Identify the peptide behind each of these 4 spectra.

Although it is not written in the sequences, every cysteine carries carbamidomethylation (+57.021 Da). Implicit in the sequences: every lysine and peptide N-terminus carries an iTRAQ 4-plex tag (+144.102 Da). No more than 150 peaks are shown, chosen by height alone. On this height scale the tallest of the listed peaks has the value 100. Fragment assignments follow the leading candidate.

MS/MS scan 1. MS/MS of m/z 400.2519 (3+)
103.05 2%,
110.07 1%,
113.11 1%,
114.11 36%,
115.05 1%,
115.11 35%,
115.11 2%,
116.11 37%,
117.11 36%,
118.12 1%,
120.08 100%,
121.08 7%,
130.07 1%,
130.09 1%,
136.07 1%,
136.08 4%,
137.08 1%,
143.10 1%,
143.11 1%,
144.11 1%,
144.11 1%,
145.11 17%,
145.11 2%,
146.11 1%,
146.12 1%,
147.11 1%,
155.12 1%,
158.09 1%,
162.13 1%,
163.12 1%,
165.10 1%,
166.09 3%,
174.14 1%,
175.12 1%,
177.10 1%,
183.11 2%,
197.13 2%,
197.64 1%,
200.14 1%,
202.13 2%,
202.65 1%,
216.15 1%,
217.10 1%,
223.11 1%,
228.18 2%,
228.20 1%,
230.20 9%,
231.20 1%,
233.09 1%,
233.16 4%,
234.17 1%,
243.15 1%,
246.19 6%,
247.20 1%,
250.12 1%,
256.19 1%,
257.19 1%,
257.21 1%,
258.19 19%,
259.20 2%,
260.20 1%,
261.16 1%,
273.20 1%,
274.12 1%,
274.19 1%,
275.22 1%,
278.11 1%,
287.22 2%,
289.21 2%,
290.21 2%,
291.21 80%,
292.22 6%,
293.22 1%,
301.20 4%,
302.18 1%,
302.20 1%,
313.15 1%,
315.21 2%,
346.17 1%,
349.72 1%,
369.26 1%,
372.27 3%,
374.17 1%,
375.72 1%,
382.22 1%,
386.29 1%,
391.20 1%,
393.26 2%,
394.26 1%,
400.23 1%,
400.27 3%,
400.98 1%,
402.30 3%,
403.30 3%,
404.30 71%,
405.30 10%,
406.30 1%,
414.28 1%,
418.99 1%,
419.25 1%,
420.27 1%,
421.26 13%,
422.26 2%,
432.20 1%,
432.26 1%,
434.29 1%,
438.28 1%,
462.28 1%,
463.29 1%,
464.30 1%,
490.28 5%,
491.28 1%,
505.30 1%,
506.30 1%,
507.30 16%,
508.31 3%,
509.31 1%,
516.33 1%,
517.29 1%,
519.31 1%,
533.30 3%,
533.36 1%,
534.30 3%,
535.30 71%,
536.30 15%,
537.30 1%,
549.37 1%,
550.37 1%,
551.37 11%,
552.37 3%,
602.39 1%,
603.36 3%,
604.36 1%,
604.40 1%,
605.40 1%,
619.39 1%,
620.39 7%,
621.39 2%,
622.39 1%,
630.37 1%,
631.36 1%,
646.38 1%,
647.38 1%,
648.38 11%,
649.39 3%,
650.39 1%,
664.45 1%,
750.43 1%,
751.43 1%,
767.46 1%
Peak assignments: [(114.11, "reporter ion"), (115.11, "reporter ion"), (115.11, "reporter ion"), (116.11, "reporter ion"), (117.11, "reporter ion"), (118.12, "reporter ion M+1"), (120.08, "imm(F)"), (121.08, "imm(F) M+1"), (136.08, "imm(Y)"), (137.08, "imm(Y) M+1"), (145.11, "whole tag"), (146.11, "whole tag M+1"), (202.65, "y2 2+"), (230.20, "a1"), (231.20, "a1 M+1"), (233.16, "LF-CO internal"), (234.17, "LF-CO internal M+1"), (250.12, "YN-CO internal"), (258.19, "b1"), (259.20, "b1 M+1"), (261.16, "LF internal"), (273.20, "y1-H2O"), (274.19, "y1-NH3"), (278.11, "YN internal"), (291.21, "y1"), (292.22, "y1 M+1"), (293.22, "y1 M+2"), (386.29, "y2-H2O"), (391.20, "YNL internal"), (393.26, "a2"), (394.26, "a2 M+1"), (404.30, "y2"), (405.30, "y2 M+1"), (406.30, "y2 M+2"), (421.26, "b2"), (422.26, "b2 M+1"), (507.30, "a3"), (508.31, "a3 M+1"), (509.31, "a3 M+2"), (517.29, "b3-H2O"), (533.36, "y3-H2O"), (535.30, "b3"), (536.30, "b3 M+1"), (537.30, "b3 M+2"), (551.37, "y3"), (552.37, "y3 M+1"), (620.39, "a4"), (621.39, "a4 M+1"), (622.39, "a4 M+2"), (630.37, "b4-H2O"), (648.38, "b4"), (649.39, "b4 M+1"), (650.39, "b4 M+2"), (664.45, "y4")]
Interpretation: LYNLFLK
Reliability: 99%
Error: -2.2 ppm
Bond coverage: 6 of 6
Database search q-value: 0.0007
Neutral mass: 1197.734 Da

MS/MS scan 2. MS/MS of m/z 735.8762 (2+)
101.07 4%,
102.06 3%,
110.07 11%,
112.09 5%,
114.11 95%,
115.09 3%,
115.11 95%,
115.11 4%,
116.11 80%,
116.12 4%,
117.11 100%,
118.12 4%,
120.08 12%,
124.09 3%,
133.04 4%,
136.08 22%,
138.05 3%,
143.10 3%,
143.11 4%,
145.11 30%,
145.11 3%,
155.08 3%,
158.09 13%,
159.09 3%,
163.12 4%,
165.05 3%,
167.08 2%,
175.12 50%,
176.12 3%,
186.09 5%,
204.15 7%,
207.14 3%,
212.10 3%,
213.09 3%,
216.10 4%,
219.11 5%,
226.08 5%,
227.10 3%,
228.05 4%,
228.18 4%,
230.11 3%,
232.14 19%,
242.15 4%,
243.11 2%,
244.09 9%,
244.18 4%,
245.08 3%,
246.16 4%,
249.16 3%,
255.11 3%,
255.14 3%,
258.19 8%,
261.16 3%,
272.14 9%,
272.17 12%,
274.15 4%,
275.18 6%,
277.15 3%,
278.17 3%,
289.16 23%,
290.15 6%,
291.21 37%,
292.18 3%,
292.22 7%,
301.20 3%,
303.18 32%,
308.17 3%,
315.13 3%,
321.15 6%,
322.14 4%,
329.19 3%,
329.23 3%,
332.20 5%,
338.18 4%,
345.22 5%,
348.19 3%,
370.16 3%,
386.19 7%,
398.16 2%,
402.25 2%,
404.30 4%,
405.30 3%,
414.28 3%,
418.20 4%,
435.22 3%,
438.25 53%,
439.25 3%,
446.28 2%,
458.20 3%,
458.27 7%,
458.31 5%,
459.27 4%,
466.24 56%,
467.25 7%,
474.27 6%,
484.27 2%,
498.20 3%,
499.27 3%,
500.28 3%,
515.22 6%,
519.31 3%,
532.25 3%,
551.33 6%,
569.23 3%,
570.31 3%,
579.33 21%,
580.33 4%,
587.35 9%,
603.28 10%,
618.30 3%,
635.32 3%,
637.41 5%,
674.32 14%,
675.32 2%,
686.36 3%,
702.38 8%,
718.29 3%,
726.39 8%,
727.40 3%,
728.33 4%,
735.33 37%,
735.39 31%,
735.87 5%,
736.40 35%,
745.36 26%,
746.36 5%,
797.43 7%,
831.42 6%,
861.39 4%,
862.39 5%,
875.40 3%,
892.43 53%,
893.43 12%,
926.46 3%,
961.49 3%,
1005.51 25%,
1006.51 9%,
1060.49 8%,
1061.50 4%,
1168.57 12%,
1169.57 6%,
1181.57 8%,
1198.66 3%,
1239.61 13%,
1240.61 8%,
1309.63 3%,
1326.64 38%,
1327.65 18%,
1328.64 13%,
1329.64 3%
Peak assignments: [(102.06, "imm(E)"), (112.09, "imm(R-NH3)"), (114.11, "reporter ion"), (115.11, "reporter ion"), (115.11, "reporter ion"), (116.11, "reporter ion"), (116.12, "reporter ion"), (117.11, "reporter ion"), (118.12, "reporter ion M+1"), (120.08, "imm(F)"), (136.08, "imm(Y)"), (145.11, "whole tag"), (158.09, "y1-NH3"), (175.12, "y1"), (176.12, "y1 M+1"), (186.09, "AN internal"), (204.15, "a1"), (216.10, "NE-CO internal"), (219.11, "FA internal"), (226.08, "NE-H2O internal"), (232.14, "b1"), (244.09, "NE internal"), (249.16, "YI-CO internal"), (261.16, "IF internal"), (272.14, "y2-NH3"), (275.18, "a2"), (277.15, "YI internal"), (289.16, "y2"), (290.15, "FAA internal"), (303.18, "b2"), (315.13, "ANE internal"), (332.20, "IFA internal"), (348.19, "AYI internal"), (418.20, "y3"), (438.25, "a3"), (439.25, "a3 M+1"), (466.24, "b3"), (467.25, "b3 M+1"), (515.22, "y4-NH3"), (532.25, "y4"), (551.33, "a4"), (579.33, "b4"), (580.33, "b4 M+1"), (603.28, "y5"), (674.32, "y6"), (675.32, "y6 M+1"), (726.39, "b5"), (727.40, "b5 M+1"), (728.33, "y7-NH3"), (735.87, "parent 2+"), (745.36, "y7"), (746.36, "y7 M+1"), (797.43, "b6"), (875.40, "y8-NH3"), (892.43, "y8"), (893.43, "y8 M+1"), (1005.51, "y9"), (1006.51, "y9 M+1"), (1168.57, "y10"), (1169.57, "y10 M+1"), (1239.61, "y11"), (1240.61, "y11 M+1")]
Interpretation: SAYIFAAANENR
Reliability: 99%
Error: -0.4 ppm
Bond coverage: 11 of 11
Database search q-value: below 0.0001
Neutral mass: 1469.738 Da

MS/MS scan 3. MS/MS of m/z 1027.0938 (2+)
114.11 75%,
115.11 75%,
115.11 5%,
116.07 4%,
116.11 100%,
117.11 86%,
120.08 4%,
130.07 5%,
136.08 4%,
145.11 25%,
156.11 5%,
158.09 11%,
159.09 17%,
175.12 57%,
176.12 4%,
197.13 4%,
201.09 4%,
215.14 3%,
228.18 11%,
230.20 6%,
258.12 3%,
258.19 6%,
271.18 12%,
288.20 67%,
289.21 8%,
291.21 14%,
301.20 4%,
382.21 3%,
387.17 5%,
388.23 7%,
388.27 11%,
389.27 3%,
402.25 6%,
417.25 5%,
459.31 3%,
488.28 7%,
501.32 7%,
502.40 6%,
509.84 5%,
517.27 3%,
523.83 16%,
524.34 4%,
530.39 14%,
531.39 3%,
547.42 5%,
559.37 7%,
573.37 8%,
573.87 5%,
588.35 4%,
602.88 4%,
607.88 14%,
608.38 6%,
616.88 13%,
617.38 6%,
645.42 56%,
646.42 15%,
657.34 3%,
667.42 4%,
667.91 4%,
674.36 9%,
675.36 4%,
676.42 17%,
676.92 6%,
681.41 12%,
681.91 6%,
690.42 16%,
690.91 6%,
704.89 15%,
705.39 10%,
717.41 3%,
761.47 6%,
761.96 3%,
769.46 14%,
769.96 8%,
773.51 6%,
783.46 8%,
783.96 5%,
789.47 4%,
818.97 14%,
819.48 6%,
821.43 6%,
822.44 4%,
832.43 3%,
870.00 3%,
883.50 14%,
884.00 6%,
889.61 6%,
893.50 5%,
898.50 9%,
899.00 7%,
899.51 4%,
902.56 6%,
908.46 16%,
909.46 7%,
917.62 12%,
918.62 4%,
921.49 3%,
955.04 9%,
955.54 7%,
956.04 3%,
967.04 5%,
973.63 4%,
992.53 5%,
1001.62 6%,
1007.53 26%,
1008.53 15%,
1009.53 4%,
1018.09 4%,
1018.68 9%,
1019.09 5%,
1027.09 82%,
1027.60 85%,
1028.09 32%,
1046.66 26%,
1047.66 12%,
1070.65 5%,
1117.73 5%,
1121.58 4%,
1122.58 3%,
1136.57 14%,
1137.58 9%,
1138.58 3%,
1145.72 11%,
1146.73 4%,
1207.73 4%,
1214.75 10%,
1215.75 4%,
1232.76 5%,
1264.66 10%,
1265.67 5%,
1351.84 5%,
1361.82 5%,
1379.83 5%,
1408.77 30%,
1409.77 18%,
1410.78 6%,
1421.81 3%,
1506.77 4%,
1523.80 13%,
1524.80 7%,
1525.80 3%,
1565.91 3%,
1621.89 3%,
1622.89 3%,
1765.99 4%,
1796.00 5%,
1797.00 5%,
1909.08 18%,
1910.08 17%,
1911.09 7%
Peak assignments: [(114.11, "reporter ion"), (115.11, "reporter ion"), (115.11, "reporter ion"), (116.11, "reporter ion"), (117.11, "reporter ion"), (120.08, "imm(F)"), (145.11, "whole tag"), (158.09, "y1-NH3"), (159.09, "imm(W)"), (175.12, "y1"), (176.12, "y1 M+1"), (201.09, "AE internal"), (230.20, "a1"), (258.12, "WA internal"), (258.19, "b1"), (271.18, "y2-NH3"), (288.20, "y2"), (289.21, "y2 M+1"), (387.17, "WAE internal"), (388.23, "KD internal"), (402.25, "KE internal"), (417.25, "y3"), (488.28, "y4"), (501.32, "KEV internal"), (502.40, "a2"), (517.27, "DKE internal"), (530.39, "b2"), (531.39, "b2 M+1"), (573.37, "b6 2+"), (573.87, "b6 2+ M+1"), (588.35, "KEVS internal"), (607.88, "b7-H2O 2+"), (608.38, "b7-H2O 2+ M+1"), (616.88, "b7 2+"), (617.38, "b7 2+ M+1"), (645.42, "b3"), (646.42, "b3 M+1"), (657.34, "y5-NH3"), (674.36, "y5"), (675.36, "y5 M+1"), (681.41, "b8-H2O 2+"), (681.91, "b8-H2O 2+ M+1"), (690.42, "b8 2+"), (690.91, "b8 2+ M+1"), (704.89, "y10 2+"), (705.39, "y10 2+ M+1"), (783.46, "b9 2+"), (783.96, "b9 2+ M+1"), (789.47, "KDKE internal"), (818.97, "b10 2+"), (819.48, "b10 2+ M+1"), (821.43, "y6"), (822.44, "y6 M+1"), (883.50, "b11 2+"), (884.00, "b11 2+ M+1"), (889.61, "a4"), (898.50, "y12 2+"), (899.00, "y12 2+ M+1"), (899.51, "y12 2+ M+2"), (908.46, "y7"), (909.46, "y7 M+1"), (917.62, "b4"), (918.62, "b4 M+1"), (1007.53, "y8"), (1008.53, "y8 M+1"), (1009.53, "y8 M+2"), (1018.09, "parent-H2O 2+"), (1027.09, "parent 2+"), (1027.60, "parent 2+ M+1"), (1028.09, "parent 2+ M+2"), (1046.66, "b5"), (1047.66, "b5 M+1"), (1117.73, "a6"), (1136.57, "y9"), (1137.58, "y9 M+1"), (1138.58, "y9 M+2"), (1145.72, "b6"), (1146.73, "b6 M+1"), (1214.75, "b7-H2O"), (1215.75, "b7-H2O M+1"), (1232.76, "b7"), (1351.84, "a8"), (1361.82, "b8-H2O"), (1379.83, "b8"), (1408.77, "y10"), (1409.77, "y10 M+1"), (1410.78, "y10 M+2"), (1506.77, "y11-NH3"), (1523.80, "y11"), (1524.80, "y11 M+1"), (1525.80, "y11 M+2"), (1565.91, "b9"), (1765.99, "b11"), (1796.00, "y12"), (1797.00, "y12 M+1")]
Interpretation: LKDKEVSFWAELR
Reliability: 99%
Error: -0.1 ppm
Bond coverage: 12 of 12
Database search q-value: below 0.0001
Neutral mass: 2052.173 Da

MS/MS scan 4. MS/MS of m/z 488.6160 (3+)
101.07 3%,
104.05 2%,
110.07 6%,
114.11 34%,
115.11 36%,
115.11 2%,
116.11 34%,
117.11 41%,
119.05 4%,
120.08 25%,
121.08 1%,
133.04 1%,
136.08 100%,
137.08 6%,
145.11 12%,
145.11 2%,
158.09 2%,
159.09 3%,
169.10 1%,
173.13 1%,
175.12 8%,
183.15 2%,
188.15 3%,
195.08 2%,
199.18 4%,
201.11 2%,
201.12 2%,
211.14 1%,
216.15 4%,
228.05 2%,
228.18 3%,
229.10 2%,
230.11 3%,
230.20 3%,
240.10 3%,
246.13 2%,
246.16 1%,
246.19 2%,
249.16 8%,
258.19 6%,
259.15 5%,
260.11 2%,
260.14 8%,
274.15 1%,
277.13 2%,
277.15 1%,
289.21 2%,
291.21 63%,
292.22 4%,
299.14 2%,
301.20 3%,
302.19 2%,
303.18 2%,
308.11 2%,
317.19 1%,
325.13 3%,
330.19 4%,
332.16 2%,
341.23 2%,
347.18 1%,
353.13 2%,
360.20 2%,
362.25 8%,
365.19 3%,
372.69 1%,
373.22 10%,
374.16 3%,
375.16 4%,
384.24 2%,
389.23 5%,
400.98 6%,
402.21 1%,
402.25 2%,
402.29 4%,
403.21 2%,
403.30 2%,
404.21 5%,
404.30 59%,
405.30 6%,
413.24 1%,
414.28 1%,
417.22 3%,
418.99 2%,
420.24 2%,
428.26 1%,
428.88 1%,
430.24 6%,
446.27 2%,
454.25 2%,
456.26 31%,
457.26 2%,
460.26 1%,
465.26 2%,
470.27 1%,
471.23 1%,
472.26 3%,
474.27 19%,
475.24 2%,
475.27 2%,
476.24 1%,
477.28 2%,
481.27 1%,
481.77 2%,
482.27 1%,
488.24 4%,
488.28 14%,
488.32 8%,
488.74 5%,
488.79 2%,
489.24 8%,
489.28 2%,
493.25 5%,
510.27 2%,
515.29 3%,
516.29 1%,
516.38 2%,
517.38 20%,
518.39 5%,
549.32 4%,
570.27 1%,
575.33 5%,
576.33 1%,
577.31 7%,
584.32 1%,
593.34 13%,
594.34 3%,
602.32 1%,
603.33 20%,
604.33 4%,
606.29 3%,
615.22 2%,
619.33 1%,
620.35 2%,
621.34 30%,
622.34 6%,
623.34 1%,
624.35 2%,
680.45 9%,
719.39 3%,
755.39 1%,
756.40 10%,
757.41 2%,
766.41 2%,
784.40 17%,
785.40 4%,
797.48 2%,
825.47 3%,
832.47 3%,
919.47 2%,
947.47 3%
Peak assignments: [(114.11, "reporter ion"), (115.11, "reporter ion"), (115.11, "reporter ion"), (116.11, "reporter ion"), (117.11, "reporter ion"), (120.08, "imm(F)"), (121.08, "imm(F) M+1"), (136.08, "imm(Y)"), (137.08, "imm(Y) M+1"), (145.11, "whole tag"), (249.16, "YL-CO internal"), (260.14, "b1"), (277.15, "YL internal"), (291.21, "y1"), (292.22, "y1 M+1"), (373.22, "b2"), (404.30, "y2"), (405.30, "y2 M+1"), (446.27, "a3"), (456.26, "b3-H2O"), (457.26, "b3-H2O M+1"), (474.27, "b3"), (475.27, "b3 M+1"), (517.38, "y3"), (518.39, "y3 M+1"), (593.34, "a4"), (594.34, "a4 M+1"), (603.33, "b4-H2O"), (604.33, "b4-H2O M+1"), (621.34, "b4"), (622.34, "b4 M+1"), (623.34, "b4 M+2"), (680.45, "y4"), (756.40, "a5"), (757.41, "a5 M+1"), (784.40, "b5"), (785.40, "b5 M+1"), (919.47, "a6"), (947.47, "b6")]
Interpretation: DLTFYYLIK
Reliability: 99%
Error: -3.7 ppm
Bond coverage: 8 of 8
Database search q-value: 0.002
Neutral mass: 1462.826 Da

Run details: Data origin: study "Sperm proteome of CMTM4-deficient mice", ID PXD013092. Material from Mus musculus was analysed. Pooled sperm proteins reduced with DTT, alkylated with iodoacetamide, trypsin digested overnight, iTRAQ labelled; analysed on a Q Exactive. Sample details: material: sperm; itraq mix: Cmtm4 knockout and wild type. Protease: trypsin. Mass spectrometer: Q Exactive.